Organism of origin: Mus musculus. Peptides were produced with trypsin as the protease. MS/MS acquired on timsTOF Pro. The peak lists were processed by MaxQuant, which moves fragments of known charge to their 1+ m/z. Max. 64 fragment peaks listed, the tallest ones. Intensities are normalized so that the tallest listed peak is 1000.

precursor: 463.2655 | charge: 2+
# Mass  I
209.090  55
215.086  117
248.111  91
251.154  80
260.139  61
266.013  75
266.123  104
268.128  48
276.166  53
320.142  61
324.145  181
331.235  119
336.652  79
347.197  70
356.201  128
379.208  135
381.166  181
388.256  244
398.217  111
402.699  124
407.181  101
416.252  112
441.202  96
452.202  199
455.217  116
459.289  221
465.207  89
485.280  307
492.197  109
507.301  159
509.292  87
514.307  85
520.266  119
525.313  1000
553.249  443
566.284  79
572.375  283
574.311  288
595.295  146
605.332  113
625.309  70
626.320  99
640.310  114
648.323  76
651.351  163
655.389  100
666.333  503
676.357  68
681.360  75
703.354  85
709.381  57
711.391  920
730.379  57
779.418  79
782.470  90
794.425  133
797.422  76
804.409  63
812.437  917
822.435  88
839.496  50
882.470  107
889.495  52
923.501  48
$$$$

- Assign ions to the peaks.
  y5+ (525.313); y6+ (711.391); y7+ (812.437); b6+ (666.333); y4+ (388.256); int. WHGA (452.202); int. WHG (381.166); int. WH (324.145); b5+ (595.295); int. HGAL (379.208); y7-H2O+ (794.425); y6++ (356.201); b4-H2O+ (520.266); y3+ (331.235); y7-NH3++ (398.217); int. HGA (266.123); b7+ (779.418); b6-H2O+ (648.323)

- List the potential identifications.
  LTWHGALK
Estimated probability: 0.99

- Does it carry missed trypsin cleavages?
  None present.

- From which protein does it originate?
  Lymphocyte antigen 75 (Ly75, Q60767), residues 1123 to 1130.

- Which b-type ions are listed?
  b5, b6 and b7.